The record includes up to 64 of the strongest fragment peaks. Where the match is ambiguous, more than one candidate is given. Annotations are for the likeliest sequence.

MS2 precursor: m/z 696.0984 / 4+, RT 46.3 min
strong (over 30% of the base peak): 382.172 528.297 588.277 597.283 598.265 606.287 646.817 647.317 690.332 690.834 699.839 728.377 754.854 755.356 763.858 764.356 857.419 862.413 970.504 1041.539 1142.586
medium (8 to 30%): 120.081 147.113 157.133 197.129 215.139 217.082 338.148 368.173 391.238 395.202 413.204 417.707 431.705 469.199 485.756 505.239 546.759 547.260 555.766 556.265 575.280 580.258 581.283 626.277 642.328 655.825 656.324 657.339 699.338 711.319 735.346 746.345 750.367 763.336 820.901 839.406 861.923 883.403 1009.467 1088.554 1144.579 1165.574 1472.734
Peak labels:
147.11 y1 +K
391.24 y3 +ML
528.30 y4 +H
657.34 y5 +E
728.38 y6 +A
857.42 y7 +E
970.50 y8 +I
485.76 y8^2
1041.54 y9 +A
1142.59 y10 +T
395.20 b4
626.28 b6 +C[+57.0215]A
763.34 b7 +H
382.17 b7^2
862.41 b8 +V
431.71 b8^2
1009.47 b9 +F
505.24 b9^2
555.77 b10^2 +T
606.29 b11^2 +T
655.83 b12^2 +V
699.34 b13^2 +S
763.86 b14^2 +E
547.26 b15^3 +I
642.33 b18^3 +TAI
839.41 y7-H2O
546.76 b10-H2O^2
597.28 b11-H2O^2
646.82 b12-H2O^2
690.33 b13-H2O^2
754.85 b14-H2O^2
861.92 b16-H2O^2
197.13 internal-IT-H2O
215.14 internal-IT
217.08 internal-SE
338.15 internal-AEH
120.08 imm. F
556.27 b10^2 iso1
647.32 b12-H2O^2 iso1
656.32 b12^2 iso1
690.83 b13-H2O^2 iso1
699.84 b13^2 iso1
755.36 b14-H2O^2 iso1
764.36 b14^2 iso1
Assignment: ASVHC[+57.0215]AHVFTTVSEITAIEAEHMLK, 99%
Elemental formula: C121H193N33O38S2; Precursor mass error: +0.7 ppm; Intensity explained: 82%; Cleavages seen: 19 of 24; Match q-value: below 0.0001; Organism: Mus musculus; Observed mass: 2780.364 Da

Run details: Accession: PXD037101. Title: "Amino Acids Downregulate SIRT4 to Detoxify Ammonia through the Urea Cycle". The sample originates from Mus musculus. Sample conditions: material: liver; extract: carbamyl-lysine peptide immunoenrichment. The digestion used trypsin. The spectra come from Orbitrap Fusion Lumos, and fragmentation was by HCD.